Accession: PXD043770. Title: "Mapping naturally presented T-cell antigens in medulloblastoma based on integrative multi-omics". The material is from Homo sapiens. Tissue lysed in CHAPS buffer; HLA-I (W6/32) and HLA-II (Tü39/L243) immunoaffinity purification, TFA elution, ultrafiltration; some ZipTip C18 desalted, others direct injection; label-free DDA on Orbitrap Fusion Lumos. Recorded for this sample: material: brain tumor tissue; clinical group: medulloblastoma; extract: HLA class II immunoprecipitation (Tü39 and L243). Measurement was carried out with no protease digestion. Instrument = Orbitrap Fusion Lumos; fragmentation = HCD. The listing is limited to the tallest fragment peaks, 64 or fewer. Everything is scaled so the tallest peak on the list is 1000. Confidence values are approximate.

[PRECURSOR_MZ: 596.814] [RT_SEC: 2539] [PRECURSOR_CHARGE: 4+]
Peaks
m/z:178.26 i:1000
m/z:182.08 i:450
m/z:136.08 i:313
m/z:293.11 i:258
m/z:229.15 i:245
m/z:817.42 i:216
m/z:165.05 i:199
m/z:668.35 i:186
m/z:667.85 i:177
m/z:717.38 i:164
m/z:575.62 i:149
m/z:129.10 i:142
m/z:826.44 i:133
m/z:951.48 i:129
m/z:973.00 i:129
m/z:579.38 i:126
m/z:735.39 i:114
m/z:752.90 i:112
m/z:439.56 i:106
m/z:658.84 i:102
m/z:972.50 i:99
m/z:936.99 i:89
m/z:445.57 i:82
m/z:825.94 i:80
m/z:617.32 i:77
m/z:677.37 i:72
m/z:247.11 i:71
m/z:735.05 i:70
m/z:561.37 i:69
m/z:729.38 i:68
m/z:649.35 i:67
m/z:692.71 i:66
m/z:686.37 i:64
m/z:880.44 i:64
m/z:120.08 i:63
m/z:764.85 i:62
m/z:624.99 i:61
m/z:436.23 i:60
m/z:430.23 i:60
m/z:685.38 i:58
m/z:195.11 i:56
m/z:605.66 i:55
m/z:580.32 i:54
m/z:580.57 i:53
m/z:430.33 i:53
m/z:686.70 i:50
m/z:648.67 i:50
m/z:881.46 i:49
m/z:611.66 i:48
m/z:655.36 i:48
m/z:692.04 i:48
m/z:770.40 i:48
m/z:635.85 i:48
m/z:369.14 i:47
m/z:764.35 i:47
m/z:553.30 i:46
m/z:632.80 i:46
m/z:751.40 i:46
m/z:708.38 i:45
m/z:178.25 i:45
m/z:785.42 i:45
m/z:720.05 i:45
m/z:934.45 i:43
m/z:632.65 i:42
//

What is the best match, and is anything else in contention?
  VSRKNPKFM(ox)ETVAEKALQEY [0.99]

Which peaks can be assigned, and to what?
120.08	immonium F
136.08	immonium Y
182.08	y1
293.11	y2-H2O
445.57	b11^3
611.66	b16^3
617.32	b10^2
649.35	b17^3
658.84	b11-H2O^2
667.85	b11^2
668.35	b11^2 isotope
692.04	b18^3
708.38	b12-H2O^2
717.38	b12^2
735.05	b19^3
735.39	b19^3 isotope
751.40	y6
752.90	b13^2
817.42	b14^2
880.44	y7
934.45	y8-NH3
951.48	y8

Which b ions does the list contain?
b10, b11, b12, b13, b14, b16, b17, b18 and b19.

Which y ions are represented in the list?
y1, y6, y7 and y8.